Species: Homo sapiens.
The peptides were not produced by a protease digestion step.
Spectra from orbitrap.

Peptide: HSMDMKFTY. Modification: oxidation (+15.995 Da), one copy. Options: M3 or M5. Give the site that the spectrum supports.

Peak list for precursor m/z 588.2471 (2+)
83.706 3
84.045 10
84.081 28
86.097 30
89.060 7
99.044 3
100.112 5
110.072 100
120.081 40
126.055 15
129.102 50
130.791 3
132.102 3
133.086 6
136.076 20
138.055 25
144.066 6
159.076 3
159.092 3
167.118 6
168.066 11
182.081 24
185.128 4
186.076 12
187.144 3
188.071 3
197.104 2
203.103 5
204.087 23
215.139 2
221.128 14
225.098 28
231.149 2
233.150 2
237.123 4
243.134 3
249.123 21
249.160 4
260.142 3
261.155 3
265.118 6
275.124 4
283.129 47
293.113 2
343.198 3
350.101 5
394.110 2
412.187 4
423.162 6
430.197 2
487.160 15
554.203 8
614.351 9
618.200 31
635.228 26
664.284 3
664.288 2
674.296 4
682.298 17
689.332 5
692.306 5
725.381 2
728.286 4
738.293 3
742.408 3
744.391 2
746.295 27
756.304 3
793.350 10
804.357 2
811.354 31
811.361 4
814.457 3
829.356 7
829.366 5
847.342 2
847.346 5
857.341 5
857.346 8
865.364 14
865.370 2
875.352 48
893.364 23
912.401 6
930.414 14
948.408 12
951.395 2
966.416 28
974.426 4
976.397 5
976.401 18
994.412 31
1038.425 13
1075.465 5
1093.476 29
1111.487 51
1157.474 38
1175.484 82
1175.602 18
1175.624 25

The modification is on M3: HSM[Oxidation]DMKFTY. Fits M3, not M5: b4 at 487.160, y5 at 689.332 and y6 at 804.357.

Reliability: 99%
Matched peaks: 110.072 (Imm-H); 1175.484 (parent); 875.352 (b7-18); 283.129 (y2); 120.081 (Imm-F); 994.412 (b8); 618.200 (b5); 84.081 (Imm-K-17); 225.098 (b2); 966.416 (a8); 746.295 (b6); 182.081 (y1); 893.364 (b7); 136.076 (Imm-Y); 976.401 (b8-18); 682.298 (b6-64); 487.160 (b4); 930.414 (b8-64); 1038.425 (y8); 554.203 (b5-64); 265.118 (y2-18); 423.162 (b4-64); 350.101 (SM[Oxidation]D internal); 689.332 (y5); 829.366 (b7-64); 412.187 (y3-18); 974.426 (y8-64); 728.286 (b6-18); 951.395 (y7); 394.110 (M[Oxidation]DM internal); 197.104 (a2); 430.197 (y3); 804.357 (y6); 865.370 (a7)